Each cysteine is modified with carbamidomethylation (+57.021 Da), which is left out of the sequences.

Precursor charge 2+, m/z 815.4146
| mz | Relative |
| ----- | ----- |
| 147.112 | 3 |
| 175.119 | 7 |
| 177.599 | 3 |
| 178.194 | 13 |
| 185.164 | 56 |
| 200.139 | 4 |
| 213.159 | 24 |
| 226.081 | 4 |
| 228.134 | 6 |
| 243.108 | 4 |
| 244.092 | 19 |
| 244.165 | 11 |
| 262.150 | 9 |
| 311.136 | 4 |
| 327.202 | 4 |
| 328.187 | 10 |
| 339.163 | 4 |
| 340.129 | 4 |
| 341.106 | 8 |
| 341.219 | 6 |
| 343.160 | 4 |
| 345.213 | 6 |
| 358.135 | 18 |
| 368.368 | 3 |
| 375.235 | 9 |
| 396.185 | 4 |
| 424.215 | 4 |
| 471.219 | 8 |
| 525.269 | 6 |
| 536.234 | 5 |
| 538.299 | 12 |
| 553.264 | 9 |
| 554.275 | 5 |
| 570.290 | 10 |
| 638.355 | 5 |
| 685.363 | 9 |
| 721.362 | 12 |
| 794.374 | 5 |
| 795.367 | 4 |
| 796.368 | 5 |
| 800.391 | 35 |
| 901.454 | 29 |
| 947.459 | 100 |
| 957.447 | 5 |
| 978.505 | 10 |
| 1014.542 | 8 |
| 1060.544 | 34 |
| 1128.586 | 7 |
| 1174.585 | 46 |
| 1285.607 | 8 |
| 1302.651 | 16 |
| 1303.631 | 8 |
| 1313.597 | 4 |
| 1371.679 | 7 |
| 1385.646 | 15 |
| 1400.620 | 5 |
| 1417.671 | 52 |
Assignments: y(1) at 175.119, y(2) at 262.150, y(3) at 375.235, y(4) at 538.299, y(5) at 685.363, y(6) at 800.391, y(7) at 947.459, y(8) at 1060.544, y(9) at 1174.585, y(10) at 1302.651, y(11) at 1417.671, b(2) at 213.159, b(3) at 328.187, b(5) at 570.290, y(10)-NH3 at 1285.607, b(5)-NH3 at 553.264, a(2) at 185.164, int(NI-CO) at 200.139, int(NI) at 228.134, int(QN) at 243.108, int(DQ) at 244.092, int(FY) at 311.136, int(VDQ) at 343.160, int(DQN) at 358.135, int(DQNI) at 471.219
Suggested sequence: LVDQNIFS[Formyl]FYLSR
Confidence: strong
Modified residues: formylation on S8
Error: -3.2 ppm
Bond coverage: 11 of 12
Protein: Cathepsin D (CTSD, P07339)
Protein's organism: Homo sapiens

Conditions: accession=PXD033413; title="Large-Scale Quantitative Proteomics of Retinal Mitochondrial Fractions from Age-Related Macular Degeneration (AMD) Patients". Source organism: Homo sapiens. Sample details: material: retinal pigment epithelium, organelle-enriched fraction; clinical group: no AMD (Minnesota Grading System stage 1). Digest: trypsin. The data come from Orbitrap Fusion Lumos.